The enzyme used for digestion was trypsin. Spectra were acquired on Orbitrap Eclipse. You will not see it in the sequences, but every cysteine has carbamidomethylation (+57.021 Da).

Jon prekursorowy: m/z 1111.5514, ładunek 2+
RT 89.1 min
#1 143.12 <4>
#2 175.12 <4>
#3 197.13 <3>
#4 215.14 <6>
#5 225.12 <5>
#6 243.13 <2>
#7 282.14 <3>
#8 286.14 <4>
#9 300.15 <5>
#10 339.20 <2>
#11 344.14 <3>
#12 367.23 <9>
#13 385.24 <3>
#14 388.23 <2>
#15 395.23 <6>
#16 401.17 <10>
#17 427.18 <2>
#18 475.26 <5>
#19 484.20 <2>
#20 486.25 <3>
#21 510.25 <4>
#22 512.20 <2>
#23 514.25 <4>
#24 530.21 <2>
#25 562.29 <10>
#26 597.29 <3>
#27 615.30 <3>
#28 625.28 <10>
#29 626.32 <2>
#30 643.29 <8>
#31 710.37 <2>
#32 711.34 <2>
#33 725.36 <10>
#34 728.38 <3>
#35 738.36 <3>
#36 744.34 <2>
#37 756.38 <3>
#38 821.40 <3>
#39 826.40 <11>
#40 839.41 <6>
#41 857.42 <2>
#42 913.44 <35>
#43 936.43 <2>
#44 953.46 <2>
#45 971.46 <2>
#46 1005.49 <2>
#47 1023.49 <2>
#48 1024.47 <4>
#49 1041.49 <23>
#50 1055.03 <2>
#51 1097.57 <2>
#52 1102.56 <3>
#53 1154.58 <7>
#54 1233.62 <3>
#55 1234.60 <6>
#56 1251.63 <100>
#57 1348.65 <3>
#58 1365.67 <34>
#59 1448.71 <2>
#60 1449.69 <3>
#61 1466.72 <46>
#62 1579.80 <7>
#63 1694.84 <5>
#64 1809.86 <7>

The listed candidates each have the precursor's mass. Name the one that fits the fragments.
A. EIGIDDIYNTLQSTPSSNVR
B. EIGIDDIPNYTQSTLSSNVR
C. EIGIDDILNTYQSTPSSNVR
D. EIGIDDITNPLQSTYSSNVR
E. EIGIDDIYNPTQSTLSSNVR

D
The counts of b and y ions that match are 12 for A, 12 for B, 12 for C, 22 for D and 12 for E.

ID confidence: 99%
What each peak is:
175.12,y1
388.23,y3
475.26,y4
562.29,y5
725.36,y6
826.40,y7
913.44,y8
1041.49,y9
1154.58,y10
1251.63,y11
626.32,y11++
1365.67,y12
1466.72,y13
1579.80,y14
1694.84,y15
1809.86,y16
243.13,b2
300.15,b3
643.29,b6
756.38,b7
857.42,b8
971.46,b9
1023.49,y9-H2O
1024.47,y9-NH3
1233.62,y11-H2O
1234.60,y11-NH3
1348.65,y12-NH3
1448.71,y13-H2O
1449.69,y13-NH3
225.12,b2-H2O
282.14,b3-H2O
395.23,b4-H2O
510.25,b5-H2O
625.28,b6-H2O
738.36,b7-H2O
839.41,b8-H2O
953.46,b9-H2O
215.14,a2
615.30,a6
728.38,a7
286.14,internal GID
339.20,internal PLQ
344.14,internal IDD
401.17,internal GIDD